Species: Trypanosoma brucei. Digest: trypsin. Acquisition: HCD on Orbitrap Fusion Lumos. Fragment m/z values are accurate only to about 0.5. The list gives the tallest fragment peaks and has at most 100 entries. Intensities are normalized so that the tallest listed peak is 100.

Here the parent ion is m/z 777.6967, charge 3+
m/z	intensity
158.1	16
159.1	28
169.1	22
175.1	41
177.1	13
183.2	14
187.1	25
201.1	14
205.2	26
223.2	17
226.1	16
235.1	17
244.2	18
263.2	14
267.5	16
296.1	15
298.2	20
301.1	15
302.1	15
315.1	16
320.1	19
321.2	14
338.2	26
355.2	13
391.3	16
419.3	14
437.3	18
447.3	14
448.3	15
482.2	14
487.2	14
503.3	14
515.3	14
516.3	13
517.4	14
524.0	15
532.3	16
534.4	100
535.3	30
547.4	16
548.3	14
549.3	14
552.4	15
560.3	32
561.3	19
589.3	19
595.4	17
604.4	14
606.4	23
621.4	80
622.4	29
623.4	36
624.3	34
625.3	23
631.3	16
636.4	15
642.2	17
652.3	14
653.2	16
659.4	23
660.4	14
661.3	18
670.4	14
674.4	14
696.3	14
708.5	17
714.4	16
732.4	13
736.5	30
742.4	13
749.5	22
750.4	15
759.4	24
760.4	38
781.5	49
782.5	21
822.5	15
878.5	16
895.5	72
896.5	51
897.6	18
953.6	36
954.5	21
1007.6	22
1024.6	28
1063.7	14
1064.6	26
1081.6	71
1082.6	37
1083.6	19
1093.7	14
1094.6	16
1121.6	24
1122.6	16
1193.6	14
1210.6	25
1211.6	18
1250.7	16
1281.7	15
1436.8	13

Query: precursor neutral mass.
Applying (m/z − 1.00728) × 3 yields 2330.068 Da.

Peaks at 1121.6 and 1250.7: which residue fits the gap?
The gap amounts to 129.1; the matching residue is glutamate (E) at residue mass 129.0.

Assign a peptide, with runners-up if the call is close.
FGPLAHIC(+57.02)GPAEGENC(+57.02)SPVYR
Assignment confidence: 0.99

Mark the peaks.
175.1 (y1), 338.2 (y2), 437.3 (y3), 534.4 (y4), 621.4 (y5), 781.5 (y6), 391.3 (y6++), 895.5 (y7), 1024.6 (y8), 1081.6 (y9), 1210.6 (y10), 1281.7 (y11), 205.2 (b2), 302.1 (b3), 623.4 (b6), 736.5 (b7), 953.6 (b9), 1121.6 (b11), 1250.7 (b12), 1436.8 (b14), 158.1 (y1-NH3), 604.4 (y5-NH3), 1193.6 (y10-NH3), 552.4 (b11-H2O++), 595.4 (a6), 708.5 (a7), 878.5 (y7-NH3 or b8-H2O), 535.3 (y4 isotope), 622.4 (y5 isotope), 782.5 (y6 isotope), 954.5 (b9 isotope), 1082.6 (y9 isotope), 1122.6 (b11 isotope), 1211.6 (y10 isotope)

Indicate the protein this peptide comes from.
Fatty acyl CoA syntetase 1 (Tb09.160.2770, Q38FC0), residues 29 to 49.

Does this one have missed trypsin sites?
No.

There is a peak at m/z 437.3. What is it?
At m/z 437.3 the ion is y3, which denotes the last 3 residues (VYR), charge 1+.